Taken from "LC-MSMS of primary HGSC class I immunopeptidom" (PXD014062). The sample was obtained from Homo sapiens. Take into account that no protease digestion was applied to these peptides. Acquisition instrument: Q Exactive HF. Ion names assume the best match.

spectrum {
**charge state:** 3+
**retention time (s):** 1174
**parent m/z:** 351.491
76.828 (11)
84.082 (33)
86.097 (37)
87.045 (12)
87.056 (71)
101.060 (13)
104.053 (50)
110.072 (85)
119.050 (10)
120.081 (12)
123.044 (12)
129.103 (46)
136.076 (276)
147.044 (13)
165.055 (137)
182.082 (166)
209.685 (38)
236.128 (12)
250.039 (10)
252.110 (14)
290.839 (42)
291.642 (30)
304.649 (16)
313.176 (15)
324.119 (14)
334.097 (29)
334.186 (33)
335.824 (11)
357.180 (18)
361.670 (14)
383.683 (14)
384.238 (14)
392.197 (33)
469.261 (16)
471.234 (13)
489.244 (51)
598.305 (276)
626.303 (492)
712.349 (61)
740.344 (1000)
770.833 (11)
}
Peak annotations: 182.08 -> y1+; 489.24 -> b5+; 626.30 -> b6+; 740.34 -> b7+; 471.23 -> b5-H2O+; 304.65 -> b6-H2O++; 361.67 -> b7-H2O++; 598.31 -> a6+; 712.35 -> a7+; 252.11 -> internal HN; 87.06 -> Imm-N; 104.05 -> Imm-M; 110.07 -> Imm-H; 136.08 -> Imm-Y
Putative peptide: SRSGTHNMY, probability 0.99
Formula: C42H65N15O15S
Share of listed intensity explained: 79%
Bonds covered: 4 of 8
Source protein: Large ribosomal subunit protein eL20 (RPL18A, Q02543)
Position in protein: 86-94
Taxon: Homo sapiens